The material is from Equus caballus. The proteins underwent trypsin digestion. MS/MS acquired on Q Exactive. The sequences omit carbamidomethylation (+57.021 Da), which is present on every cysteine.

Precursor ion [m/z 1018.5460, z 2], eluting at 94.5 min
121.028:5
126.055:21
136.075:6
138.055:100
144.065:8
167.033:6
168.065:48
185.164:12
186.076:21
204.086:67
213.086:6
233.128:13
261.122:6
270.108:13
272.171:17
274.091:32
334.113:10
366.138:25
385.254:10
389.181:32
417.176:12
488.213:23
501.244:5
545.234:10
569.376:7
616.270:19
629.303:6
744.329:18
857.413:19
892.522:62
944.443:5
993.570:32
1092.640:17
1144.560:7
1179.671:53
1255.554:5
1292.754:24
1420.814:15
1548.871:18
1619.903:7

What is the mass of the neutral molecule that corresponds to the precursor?
That works out to 2035.077 Da: (m/z − 1.00728) × 2.

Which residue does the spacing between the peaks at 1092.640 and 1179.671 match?
Delta = 87.031; match: serine (S) (residue mass 87.032).

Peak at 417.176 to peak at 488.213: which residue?
Observed difference: 71.037. Matching residue: alanine (A). Residue mass: 71.037.

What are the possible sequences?
#1 DPGFAGAQISVTPPEAIIPR - 0.99

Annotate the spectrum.
mz,ion
892.52,y8+
1179.67,y11+
993.57,y9+
389.18,a4+
1292.75,y12+
488.21,b5+
616.27,b7+
857.41,b9+
744.33,b8+
1548.87,y15+
1092.64,y10+
272.17,y2+
1420.81,y13+
270.11,b3+
417.18,b4+
385.25,y3+
545.23,b6+
569.38,y5+
1619.90,y16+
1144.56,b12+
213.09,b2+
501.24,int. PGFAGA
944.44,b10+

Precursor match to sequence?
+1.8 ppm, based on a calculated m/z of 1018.5442.

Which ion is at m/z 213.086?
m/z 213.086 is labelled b2+, which refers to the first 2 residues (DP), charge 1+.